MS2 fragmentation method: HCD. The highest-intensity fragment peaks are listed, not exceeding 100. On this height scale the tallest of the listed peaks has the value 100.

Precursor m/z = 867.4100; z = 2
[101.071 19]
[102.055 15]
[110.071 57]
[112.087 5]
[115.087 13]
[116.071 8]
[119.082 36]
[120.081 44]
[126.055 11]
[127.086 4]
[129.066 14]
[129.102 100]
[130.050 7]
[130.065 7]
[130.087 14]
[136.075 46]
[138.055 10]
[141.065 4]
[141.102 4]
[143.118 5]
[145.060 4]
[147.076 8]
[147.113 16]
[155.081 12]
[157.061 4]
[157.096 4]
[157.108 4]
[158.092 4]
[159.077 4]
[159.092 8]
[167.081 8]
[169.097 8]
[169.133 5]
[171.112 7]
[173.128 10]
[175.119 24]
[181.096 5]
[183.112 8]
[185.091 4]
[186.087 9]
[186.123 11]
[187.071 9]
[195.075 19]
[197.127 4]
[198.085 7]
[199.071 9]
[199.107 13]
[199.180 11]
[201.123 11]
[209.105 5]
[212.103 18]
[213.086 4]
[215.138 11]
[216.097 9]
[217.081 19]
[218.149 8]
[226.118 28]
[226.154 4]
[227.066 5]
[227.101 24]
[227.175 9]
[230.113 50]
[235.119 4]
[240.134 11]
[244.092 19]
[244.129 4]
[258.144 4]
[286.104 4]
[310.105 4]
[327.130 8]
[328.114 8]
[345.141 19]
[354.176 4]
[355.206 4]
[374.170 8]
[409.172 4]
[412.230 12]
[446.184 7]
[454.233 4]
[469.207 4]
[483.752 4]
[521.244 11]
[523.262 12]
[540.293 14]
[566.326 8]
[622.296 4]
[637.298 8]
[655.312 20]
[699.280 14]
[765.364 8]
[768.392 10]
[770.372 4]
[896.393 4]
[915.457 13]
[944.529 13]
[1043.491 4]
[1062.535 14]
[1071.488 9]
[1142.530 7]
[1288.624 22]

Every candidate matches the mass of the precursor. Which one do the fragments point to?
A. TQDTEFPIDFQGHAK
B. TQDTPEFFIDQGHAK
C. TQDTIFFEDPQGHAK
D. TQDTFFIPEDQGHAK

TQDTPEFFIDQGHAK, choice B. Per candidate, the matched b and y ions number 10 for A, 13 for B, 9 for C and 10 for D.

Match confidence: almost certain, 99%
Peak assignments: imm Q 101.071, imm E 102.055, imm H 110.071, imm F 120.081, y_1-H2O 129.102, y_1-NH3 130.087, y_1 147.113, y_2-NH3 201.123, b_2-H2O 212.103, b_2-NH3 213.086, y_2 218.149, b_2 230.113, b_3-H2O 327.130, b_3-NH3 328.114, b_3 345.141, y_3 355.206, int PEF 374.170, y_4 412.230, b_4 446.184, y_5-NH3 523.262, y_5 540.293, y_6-H2O 637.298, y_6 655.312, y_7 768.392, y_8 915.457, y_9 1062.535, y_11 1288.624